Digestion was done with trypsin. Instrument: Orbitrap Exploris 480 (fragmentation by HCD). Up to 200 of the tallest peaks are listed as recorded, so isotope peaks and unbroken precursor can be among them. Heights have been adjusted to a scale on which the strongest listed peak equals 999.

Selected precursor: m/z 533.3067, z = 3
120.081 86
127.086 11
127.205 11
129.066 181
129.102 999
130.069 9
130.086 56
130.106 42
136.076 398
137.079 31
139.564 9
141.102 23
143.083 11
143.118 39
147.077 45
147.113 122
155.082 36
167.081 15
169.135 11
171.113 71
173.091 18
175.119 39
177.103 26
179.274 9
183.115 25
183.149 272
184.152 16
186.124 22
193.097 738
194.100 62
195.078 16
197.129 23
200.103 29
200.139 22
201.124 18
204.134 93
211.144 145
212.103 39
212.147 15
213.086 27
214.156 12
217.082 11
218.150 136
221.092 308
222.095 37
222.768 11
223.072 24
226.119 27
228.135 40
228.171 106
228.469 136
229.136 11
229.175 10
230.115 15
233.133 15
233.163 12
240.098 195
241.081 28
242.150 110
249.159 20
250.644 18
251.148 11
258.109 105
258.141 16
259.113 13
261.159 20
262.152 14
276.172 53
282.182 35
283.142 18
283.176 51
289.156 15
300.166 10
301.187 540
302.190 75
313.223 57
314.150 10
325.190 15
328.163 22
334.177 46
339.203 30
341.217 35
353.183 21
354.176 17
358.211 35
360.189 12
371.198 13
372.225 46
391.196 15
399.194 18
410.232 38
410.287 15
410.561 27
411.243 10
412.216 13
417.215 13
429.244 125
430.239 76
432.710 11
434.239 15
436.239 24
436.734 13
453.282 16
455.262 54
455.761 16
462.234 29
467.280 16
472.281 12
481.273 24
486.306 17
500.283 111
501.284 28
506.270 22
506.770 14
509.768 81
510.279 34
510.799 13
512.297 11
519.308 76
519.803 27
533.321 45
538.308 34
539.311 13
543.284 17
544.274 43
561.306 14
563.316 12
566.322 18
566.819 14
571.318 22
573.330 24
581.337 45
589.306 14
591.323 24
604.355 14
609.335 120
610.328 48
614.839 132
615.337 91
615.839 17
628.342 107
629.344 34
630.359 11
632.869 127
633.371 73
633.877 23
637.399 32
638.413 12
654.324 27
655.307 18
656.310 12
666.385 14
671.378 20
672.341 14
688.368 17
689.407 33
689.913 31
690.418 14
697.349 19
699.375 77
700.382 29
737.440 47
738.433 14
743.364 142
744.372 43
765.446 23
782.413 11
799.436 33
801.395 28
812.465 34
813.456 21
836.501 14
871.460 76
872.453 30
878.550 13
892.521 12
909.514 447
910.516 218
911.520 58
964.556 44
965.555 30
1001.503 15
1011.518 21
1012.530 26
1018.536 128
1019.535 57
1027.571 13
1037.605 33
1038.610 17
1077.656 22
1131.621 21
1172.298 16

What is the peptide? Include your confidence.
1) GYLGAVKPLAGAAGAPGK: confident

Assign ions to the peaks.
- 129.10: y1-18
- 193.10: a2
- 301.19: y3
- 909.51: y11
- 136.08: Imm-Y
- 221.09: b2
- 183.15: internal-PL-28
- 910.52: y11 isotope
- 129.07: internal-GA
- 211.14: internal-PL
- 632.87: y15^2+
- 429.24: y5
- 147.11: y1
- 500.28: y6
- 242.15: internal-LGA
- 628.34: y8
- 228.17: internal-VK
- 204.13: y2
- 699.38: y9
- 519.31: y12^2+
- 302.19: y3 isotope
- 633.37: y15^2+ isotope
- 171.11: internal-LG
- 194.10: a2 isotope
- 911.52: y11 2nd isotope
- 130.09: y1-17
- 455.26: y11^2+
- 283.18: y3-18
- 334.18: b3
- 372.23: y4
- 130.11: y1-18 isotope
- 228.14: internal-GAV
- 143.12: internal-LG-28
- 222.10: b2 isotope
- 155.08: internal-PG
- 341.22: internal-LGAV
- 282.18: internal-PLA
- 629.34: y8 isotope
- 812.47: y10
- 689.41: b7
- 1037.61: y12
- 137.08: Imm-Y isotope
- 339.20: internal-PLAG
- 200.10: internal-AGA
- 462.23: b5
- 700.38: y9 isotope
- 501.28: y6 isotope
- 226.12: internal-GAP
- 481.27: internal-PLAGAA
- 633.88: y15^2+ 2nd isotope
- 571.32: y7
- 186.12: y2-18
- 671.38: b7-18
- 250.64: y6^2+
- 283.14: internal-GAPG
- 1038.61: y12 isotope
- 543.28: b6-18
- 455.76: y11^2+ isotope
- 184.15: internal-PL-28 isotope
- 212.15: internal-PL isotope
- 391.20: b4
- 434.24: a5
- 561.31: b6
- 604.36: y14^2+
- 510.80: y12-17^2+
- 412.22: y5-17
- 127.09: internal-PG-28
- 251.15: y6^2+ isotope
- 229.14: internal-GAV isotope
- 229.18: internal-VK isotope
- 130.07: internal-GA isotope
Probably co-isolated: EQLPIFKAQNPDAK (3+), giving y2 218.15, b2 258.11, y5 544.27, y7 743.36, y8 871.46, y9 1018.54, y10 1131.62